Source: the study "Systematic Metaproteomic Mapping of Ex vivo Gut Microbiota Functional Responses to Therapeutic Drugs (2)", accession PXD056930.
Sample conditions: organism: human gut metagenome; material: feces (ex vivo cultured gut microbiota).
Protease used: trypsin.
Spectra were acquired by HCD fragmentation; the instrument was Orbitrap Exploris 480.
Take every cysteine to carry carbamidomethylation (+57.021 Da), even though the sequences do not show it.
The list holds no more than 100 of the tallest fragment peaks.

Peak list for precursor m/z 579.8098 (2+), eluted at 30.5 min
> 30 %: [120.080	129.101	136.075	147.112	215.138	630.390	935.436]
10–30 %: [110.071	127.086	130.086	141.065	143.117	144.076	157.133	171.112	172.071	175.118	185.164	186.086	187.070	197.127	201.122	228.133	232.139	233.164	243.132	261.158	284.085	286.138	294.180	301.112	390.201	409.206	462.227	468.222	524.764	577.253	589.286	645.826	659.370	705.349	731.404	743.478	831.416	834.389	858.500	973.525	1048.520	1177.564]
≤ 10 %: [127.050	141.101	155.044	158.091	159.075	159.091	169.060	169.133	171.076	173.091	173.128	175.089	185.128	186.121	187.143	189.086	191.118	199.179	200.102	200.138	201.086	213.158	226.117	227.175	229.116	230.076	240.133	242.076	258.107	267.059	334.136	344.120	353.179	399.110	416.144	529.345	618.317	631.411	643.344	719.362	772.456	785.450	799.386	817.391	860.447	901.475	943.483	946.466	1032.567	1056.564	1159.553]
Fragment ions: 175.118 (y1 +R), 529.345 (y4 +LQL), 630.390 (y5 +T), 743.478 (y6 +I), 858.500 (y7 +D), 973.525 (y8 +D), 186.086 (b2 +AN), 301.112 (b3 +D), 416.144 (b4 +D), 169.060 (b2-NH3), 284.085 (b3-NH3), 399.110 (b4-NH3), 158.091 (a2)
Proposed peptide: ANDDITLQLR, probability 90%
Formula: C48H83N15O18
Theoretical neutral mass: 1157.6041 Da
Mass error: +0.9 ppm
Intensity explained: 14%
Bond coverage: 6 of 9
Neutral mass: 1157.605 Da
Probably mixed in: NGEFIEITEKDTEGR, charge 3, m/z 579.95; its peaks: 172.071 (b2), 232.139 (y2), 462.227 (y4), 577.253 (y5), 705.349 (y6), 834.389 (y7), 935.436 (y8), 1048.520 (y9), 1177.564 (y10)